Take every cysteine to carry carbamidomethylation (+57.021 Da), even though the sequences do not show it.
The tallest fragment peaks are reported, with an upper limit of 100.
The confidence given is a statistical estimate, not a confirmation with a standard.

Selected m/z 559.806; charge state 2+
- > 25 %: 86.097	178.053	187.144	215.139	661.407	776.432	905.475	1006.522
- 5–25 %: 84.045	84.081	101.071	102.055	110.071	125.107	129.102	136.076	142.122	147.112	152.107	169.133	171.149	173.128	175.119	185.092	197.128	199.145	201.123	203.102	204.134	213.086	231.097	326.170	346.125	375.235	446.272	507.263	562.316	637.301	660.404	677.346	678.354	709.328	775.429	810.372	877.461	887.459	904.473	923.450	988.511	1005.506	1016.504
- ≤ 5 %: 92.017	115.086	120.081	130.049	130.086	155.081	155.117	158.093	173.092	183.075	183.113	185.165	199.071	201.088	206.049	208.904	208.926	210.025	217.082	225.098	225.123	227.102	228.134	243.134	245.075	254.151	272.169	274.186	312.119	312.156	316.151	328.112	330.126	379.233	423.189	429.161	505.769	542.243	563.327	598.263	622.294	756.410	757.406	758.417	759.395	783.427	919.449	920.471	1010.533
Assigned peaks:
mz,ion
175.119,y1 +R
274.186,y2 +V
375.235,y3 +T
446.272,y4 +A
660.404,y6 +TL
775.429,y7 +D
904.473,y8 +E
215.139,b2 +LT
158.093,y1-NH3
197.128,b2-H2O
326.170,b3-H2O
542.243,b5-H2O
187.144,a2
328.112,internal TED-H2O
346.125,internal TED
84.045,Imm-E-H2O
86.097,Imm-L/I
102.055,Imm-E
Top hit: LTEDTLATVR
Est. probability: 99%
PTMs: none
Species: Amycolatopsis mediterranei
Stretches of unproven order: L1-T2, T5-L6

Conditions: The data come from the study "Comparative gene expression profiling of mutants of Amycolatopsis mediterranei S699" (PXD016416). Taxonomy: Amycolatopsis mediterranei S699. Protease: trypsin. Recorded on Q Exactive.